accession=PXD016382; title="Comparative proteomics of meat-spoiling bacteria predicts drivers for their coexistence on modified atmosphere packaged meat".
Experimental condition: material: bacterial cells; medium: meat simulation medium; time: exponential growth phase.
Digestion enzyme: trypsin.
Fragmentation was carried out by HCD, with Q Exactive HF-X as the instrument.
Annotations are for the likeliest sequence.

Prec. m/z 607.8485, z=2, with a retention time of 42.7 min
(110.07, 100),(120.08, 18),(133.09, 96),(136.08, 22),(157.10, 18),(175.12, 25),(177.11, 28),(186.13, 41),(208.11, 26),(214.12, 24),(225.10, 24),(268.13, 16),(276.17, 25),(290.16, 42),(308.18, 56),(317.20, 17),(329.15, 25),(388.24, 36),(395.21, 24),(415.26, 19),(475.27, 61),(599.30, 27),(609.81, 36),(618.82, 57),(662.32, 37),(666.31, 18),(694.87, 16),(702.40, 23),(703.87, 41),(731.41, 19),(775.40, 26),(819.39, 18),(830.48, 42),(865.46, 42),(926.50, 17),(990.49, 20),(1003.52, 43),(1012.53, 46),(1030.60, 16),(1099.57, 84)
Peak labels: 731.41 -> y7, 830.48 -> y8, 1030.60 -> y10, 268.13 -> b3-H2O, 865.46 -> b9-H2O, 157.10 -> a2
Candidates: {"SPTVVQALSGQK": "high, 90%"}
PTMs: none; Formula: C52H91N15O18; Precursor mass error: +13.0 ppm; Share of listed intensity explained: 11%; Bonds covered: 3 of 11; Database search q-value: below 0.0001; Precursor neutral mass: 1213.682 Da; Order not fixed by the main ion series: S1-P2, T3-V4, Q6-K12